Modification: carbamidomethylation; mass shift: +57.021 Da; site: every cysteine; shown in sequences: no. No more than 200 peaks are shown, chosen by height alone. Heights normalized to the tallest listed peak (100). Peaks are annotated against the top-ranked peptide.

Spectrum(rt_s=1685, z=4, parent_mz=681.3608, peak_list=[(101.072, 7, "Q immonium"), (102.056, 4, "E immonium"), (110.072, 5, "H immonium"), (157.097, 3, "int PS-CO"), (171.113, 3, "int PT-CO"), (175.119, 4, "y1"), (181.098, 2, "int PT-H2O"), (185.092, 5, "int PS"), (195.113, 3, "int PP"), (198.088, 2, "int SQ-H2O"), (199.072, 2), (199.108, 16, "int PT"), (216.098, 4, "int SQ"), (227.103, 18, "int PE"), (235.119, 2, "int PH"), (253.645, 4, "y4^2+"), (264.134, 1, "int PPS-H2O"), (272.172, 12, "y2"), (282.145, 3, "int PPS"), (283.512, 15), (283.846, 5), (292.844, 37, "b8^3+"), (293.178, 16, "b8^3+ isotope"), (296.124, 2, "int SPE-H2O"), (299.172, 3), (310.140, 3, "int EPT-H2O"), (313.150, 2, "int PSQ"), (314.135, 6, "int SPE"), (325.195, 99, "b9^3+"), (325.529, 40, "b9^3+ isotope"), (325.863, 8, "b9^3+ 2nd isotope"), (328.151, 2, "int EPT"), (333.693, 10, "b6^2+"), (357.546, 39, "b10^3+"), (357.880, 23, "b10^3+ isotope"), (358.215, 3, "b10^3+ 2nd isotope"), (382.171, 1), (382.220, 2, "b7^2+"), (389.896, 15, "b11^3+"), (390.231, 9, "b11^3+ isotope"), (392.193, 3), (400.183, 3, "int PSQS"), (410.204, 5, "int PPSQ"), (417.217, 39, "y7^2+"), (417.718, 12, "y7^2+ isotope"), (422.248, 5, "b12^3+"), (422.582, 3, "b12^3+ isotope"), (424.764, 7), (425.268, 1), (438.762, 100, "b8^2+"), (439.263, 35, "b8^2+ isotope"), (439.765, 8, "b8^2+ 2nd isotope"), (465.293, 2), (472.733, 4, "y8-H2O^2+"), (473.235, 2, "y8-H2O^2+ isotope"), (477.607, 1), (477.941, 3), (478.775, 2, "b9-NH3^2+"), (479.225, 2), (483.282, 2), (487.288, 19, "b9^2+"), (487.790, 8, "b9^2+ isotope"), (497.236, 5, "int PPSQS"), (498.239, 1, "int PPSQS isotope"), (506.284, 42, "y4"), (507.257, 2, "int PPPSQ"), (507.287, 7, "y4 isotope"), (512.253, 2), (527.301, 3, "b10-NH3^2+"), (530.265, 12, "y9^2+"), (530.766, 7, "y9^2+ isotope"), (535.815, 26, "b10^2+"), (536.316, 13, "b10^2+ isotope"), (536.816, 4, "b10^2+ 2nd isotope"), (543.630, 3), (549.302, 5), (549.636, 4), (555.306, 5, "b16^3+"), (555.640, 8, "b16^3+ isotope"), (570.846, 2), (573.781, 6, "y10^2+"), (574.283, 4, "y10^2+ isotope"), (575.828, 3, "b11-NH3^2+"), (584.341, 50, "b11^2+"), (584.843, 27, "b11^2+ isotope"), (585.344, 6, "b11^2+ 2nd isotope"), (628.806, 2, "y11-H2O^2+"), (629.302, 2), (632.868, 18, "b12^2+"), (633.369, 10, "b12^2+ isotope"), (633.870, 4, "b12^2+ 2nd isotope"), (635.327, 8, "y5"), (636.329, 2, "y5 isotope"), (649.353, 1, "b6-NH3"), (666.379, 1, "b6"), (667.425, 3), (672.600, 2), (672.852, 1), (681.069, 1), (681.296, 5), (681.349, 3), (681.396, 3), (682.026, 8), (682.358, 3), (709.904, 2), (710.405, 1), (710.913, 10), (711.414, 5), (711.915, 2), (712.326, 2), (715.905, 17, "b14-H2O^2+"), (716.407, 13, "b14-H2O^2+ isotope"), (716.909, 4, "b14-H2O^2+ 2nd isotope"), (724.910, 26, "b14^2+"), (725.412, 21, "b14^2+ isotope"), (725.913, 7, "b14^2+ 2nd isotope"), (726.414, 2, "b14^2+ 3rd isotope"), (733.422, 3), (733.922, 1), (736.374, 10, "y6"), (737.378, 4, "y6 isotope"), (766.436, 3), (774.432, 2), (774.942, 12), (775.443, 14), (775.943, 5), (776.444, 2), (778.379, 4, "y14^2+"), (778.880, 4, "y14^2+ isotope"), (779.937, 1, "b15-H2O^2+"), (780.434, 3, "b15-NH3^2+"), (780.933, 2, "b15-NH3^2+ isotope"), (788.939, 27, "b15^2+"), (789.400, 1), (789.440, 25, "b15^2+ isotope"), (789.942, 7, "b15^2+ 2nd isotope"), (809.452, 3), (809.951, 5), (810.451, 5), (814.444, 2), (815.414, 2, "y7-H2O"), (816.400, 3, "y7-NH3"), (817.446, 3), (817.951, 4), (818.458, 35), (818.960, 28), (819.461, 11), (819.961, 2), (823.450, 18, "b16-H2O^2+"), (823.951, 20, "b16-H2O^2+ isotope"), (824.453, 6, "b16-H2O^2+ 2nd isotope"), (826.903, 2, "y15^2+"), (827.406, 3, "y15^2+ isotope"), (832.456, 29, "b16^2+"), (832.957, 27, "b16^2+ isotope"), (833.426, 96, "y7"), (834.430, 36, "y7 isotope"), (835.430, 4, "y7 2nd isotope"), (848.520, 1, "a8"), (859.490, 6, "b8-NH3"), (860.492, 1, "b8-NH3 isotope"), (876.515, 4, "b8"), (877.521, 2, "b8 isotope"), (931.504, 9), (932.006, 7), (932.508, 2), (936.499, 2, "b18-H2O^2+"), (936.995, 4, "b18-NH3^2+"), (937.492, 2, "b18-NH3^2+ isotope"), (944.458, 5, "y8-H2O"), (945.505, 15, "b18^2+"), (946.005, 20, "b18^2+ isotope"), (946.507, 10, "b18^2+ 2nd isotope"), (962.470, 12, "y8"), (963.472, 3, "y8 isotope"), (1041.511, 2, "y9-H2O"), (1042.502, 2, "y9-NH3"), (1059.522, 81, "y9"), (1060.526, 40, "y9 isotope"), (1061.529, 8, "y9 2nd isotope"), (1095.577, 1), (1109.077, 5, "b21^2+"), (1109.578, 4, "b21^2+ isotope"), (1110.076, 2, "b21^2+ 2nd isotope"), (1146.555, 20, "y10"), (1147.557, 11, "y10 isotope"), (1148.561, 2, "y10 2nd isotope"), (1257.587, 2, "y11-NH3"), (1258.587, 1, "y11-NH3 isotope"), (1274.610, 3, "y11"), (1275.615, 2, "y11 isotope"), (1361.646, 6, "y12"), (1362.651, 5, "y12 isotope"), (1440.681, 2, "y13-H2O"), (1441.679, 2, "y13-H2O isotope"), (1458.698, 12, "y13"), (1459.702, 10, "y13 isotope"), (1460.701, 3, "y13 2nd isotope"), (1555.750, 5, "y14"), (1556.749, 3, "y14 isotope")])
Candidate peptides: {"RRPGAQPLPPPPPSQSPEPTEPHPR": "high"}
Calculated monoisotopic mass: 2721.4099 Da
Bond coverage: 18 of 24
Source protein: Methyl-CpG-binding domain protein 1 (MBD1, Q9UIS9)
Residues: 282-306
Protein's organism: Homo sapiens
Precursor neutral mass: 2721.414 Da
Order not shown by the fragments: R1-Q6, P22-H23

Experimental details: Species sampled: Homo sapiens. Protease: trypsin. Acquired with HCD fragmentation.